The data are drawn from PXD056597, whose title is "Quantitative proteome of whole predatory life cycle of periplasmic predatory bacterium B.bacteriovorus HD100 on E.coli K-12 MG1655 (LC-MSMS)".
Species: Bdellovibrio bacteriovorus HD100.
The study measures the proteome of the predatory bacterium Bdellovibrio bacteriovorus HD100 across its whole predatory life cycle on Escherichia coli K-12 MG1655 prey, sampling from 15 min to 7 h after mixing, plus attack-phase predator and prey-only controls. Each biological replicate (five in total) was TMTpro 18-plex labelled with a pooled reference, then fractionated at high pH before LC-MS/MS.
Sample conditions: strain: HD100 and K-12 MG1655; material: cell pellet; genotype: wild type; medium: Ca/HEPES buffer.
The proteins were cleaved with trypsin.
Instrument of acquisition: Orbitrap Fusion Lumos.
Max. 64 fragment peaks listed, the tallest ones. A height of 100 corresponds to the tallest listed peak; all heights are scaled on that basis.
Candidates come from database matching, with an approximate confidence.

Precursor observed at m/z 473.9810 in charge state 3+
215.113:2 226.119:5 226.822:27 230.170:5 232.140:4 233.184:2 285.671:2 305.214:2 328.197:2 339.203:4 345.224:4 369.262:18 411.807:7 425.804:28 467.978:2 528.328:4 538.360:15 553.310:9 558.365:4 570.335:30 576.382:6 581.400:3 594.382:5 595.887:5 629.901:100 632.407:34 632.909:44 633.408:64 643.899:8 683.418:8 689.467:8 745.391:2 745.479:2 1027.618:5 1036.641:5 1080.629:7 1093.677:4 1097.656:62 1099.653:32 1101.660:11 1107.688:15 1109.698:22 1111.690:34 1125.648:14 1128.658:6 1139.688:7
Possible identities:
* [TMTpro]-K[TMTpro]IPQIGR (65%)
* [TMTpro]-K[TMTpro]IPQLGR (30%)
Assignments, taking the likeliest candidate: {"y5": 570.34, "b2++": 425.80, "b1++": 369.26, "b4++": 538.36, "y5-NH3": 553.31, "y6": 683.42, "y2": 232.14, "y3": 345.22, "precursor-H2O+++": 467.98, "y2-NH3": 215.11, "tag ion": 305.21, "y5++": 285.67, "y3-NH3": 328.20}